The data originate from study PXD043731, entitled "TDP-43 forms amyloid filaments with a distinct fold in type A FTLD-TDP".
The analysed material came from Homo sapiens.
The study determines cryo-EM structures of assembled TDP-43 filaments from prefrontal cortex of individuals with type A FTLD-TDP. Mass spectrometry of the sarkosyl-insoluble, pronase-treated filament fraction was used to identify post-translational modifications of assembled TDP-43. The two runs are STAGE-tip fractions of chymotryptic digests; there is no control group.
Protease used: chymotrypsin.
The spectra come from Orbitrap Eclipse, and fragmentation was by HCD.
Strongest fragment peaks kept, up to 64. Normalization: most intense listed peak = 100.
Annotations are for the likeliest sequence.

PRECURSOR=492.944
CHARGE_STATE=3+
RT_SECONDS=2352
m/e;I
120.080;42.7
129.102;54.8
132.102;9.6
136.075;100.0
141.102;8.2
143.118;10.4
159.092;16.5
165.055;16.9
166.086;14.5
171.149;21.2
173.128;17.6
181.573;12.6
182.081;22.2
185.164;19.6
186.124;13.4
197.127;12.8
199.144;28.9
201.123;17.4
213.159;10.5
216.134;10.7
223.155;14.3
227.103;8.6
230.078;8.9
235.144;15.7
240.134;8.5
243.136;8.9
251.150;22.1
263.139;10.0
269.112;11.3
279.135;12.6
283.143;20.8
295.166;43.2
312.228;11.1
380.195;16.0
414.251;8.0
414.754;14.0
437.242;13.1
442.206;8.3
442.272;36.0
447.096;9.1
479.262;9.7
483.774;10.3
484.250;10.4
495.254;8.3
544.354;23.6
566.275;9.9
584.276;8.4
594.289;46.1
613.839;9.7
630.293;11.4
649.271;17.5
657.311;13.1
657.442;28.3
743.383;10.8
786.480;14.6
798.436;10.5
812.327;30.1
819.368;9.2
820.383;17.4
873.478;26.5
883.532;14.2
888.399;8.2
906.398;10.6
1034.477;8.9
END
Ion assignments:
y1-H2O	129.102
a2	223.155
b4²⁺	240.134
b2	251.150
b3	380.195
y7²⁺	442.272
b4	479.262
y4	544.354
b5	594.289
y10²⁺	613.839
y5	657.442
y6	786.480
b7	820.383
y7	883.532
Interpretation: HLEVDPEIQRIK - 99%
Formula: C65H109N19O20; Calculated mass: 1475.8096 Da; Explained intensity: 28%; Protein: Keratin, type II cytoskeletal 1b (KRT77, Q7Z794); Position in protein: 150-161; Organism: Homo sapiens; Residues whose order the peaks leave open: H1-L2, Q9-K12